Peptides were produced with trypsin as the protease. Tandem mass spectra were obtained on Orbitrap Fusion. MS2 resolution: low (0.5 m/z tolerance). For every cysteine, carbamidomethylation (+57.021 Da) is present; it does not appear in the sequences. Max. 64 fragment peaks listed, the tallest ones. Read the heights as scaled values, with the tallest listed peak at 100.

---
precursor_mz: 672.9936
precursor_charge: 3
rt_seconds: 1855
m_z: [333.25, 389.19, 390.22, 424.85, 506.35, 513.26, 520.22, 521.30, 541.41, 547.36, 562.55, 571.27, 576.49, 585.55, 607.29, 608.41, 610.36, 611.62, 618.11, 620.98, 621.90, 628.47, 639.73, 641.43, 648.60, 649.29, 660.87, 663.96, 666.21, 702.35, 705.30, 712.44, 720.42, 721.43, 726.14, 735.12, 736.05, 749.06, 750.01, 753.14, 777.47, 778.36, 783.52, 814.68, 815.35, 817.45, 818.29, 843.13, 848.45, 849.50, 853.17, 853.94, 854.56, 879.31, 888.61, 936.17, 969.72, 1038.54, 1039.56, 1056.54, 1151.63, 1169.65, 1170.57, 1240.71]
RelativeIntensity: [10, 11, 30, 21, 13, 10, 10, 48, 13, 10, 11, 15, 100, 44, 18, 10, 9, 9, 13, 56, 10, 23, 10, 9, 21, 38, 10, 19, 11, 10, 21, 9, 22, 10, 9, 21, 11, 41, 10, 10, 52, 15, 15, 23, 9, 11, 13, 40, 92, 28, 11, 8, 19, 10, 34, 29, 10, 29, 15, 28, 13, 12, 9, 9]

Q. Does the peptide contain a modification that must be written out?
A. No reportable modification.

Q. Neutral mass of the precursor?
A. Applying (m/z − 1.00728) × 3 yields 2015.959 Da.

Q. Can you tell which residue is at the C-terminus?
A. Lysine, symbol K.

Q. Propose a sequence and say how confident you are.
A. AGIAAEQAAADSIAQQMGGEK (confident)

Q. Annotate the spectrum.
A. [(333.25, "y(3)+"), (390.22, "y(4)+"), (521.30, "y(5)+"), (649.29, "y(6)+"), (777.47, "y(7)+"), (389.19, "y(7)++"), (848.45, "y(8)+"), (424.85, "y(8)++"), (618.11, "y(12)++"), (753.14, "y(15)++"), (817.45, "y(16)++"), (853.17, "y(17)++"), (888.61, "y(18)++"), (513.26, "b(6)+"), (641.43, "b(7)+"), (712.44, "b(8)+"), (783.52, "b(9)+"), (854.56, "b(10)+"), (1056.54, "b(12)+"), (1169.65, "b(13)+"), (585.55, "b(13)++"), (1240.71, "b(14)+"), (620.98, "b(14)++"), (749.06, "b(16)++"), (814.68, "b(17)++"), (843.13, "b(18)++"), (1038.54, "b(12)-H2O+"), (1151.63, "b(13)-H2O+"), (576.49, "b(13)-H2O++"), (936.17, "b(20)++ or y(19)-H2O++"), (778.36, "y(7)+ isotope"), (849.50, "y(8)+ isotope"), (1039.56, "b(12)-H2O+ isotope"), (1170.57, "b(13)+ isotope")]

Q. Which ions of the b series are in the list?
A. b6, b7, b8, b9, b10, b12, b13, b14, b16, b17 and b18.

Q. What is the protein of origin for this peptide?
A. Peptidoglycan DD-metalloendopeptidase family protein (B2M23_00220, A0AAC9QQD0), residues 204 to 224.

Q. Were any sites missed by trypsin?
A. There are none.

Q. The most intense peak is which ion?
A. Peak m/z 576.49 -> b(13)-H2O++: the first 13 residues (AGIAAEQAAADSI), charge 2+ after loss of water.